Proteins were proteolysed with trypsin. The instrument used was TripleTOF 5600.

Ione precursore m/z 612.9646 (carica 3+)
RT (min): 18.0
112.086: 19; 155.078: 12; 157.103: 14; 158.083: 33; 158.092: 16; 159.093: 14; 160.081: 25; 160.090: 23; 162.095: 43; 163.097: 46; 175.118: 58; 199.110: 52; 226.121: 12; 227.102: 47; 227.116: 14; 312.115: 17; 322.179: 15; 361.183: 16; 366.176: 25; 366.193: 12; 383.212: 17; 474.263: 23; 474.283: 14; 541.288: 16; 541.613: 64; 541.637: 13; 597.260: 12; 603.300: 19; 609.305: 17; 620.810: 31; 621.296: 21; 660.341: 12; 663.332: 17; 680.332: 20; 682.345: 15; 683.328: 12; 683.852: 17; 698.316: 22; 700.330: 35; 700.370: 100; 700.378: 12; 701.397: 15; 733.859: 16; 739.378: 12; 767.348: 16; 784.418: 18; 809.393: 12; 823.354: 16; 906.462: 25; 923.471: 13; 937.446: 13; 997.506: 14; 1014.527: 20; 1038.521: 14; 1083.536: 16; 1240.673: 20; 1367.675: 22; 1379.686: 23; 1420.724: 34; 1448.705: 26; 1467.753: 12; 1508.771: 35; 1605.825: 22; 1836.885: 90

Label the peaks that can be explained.
175.118  y1 +R
361.183  y3 +GE
474.263  y4 +L
603.300  y5 +E
700.370  y6 +P
1014.527  y9 +ASR
620.810  y11(2+) +PE
541.613  y14(3+) +PER
312.115  b3 +(+42.01)-GDP
597.260  b5 +ER
823.354  b7 +PE
158.092  y1-NH3
682.345  y6-H2O
683.328  y6-NH3
997.506  y9-NH3
1379.686  y12-NH3
1508.771  y13-NH3
1605.825  y14-NH3
1836.885  precursor
680.332  internal PERPEA
112.086  immonium R-NH3

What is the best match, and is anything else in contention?
(+42.01)-GDPERPEASRPELGER
Estimated confidence: near certain, 99%